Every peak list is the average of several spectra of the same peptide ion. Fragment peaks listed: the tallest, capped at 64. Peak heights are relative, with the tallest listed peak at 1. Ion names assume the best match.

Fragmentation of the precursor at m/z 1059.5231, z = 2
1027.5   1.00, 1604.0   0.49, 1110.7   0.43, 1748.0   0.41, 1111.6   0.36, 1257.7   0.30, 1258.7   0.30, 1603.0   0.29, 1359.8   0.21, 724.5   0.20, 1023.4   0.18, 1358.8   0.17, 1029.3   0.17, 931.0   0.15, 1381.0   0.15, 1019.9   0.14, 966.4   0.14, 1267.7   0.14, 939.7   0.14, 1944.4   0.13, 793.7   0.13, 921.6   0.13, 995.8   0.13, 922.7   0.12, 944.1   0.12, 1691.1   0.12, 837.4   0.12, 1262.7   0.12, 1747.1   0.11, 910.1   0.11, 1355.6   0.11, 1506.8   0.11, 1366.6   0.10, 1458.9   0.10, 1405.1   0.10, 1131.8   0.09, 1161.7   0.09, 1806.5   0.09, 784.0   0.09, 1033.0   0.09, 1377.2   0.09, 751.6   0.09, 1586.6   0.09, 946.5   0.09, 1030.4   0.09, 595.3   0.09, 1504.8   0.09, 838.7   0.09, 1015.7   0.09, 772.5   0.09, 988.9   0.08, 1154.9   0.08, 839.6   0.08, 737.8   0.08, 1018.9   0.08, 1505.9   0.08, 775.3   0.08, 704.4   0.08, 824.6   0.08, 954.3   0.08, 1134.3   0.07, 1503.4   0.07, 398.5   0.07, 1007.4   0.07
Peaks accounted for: y6 at 838.7; y7-H2O at 921.6; y7 at 939.7; y18-H2O^2 at 1007.4; b12-H2O at 1161.7; b13-H2O at 1262.7; y11 at 1359.8; b15-H2O at 1504.8; b15-H2O iso1 at 1505.9; y12 at 1506.8; y13 at 1604.0; y14 at 1691.1; y15 at 1748.0
Shortlist:
#1 SVALGSPFTFATTLEQ[Deamidated]EYR - secure, 99%
Modifications: deamidation on Q16; Formula: C96H144N22O32; Intensity explained: 22%; Taxon: Arabidopsis thaliana

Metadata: The sample is from Arabidopsis thaliana. Fragment ions were generated by CID. Fragment tolerance: 0.5 m/z.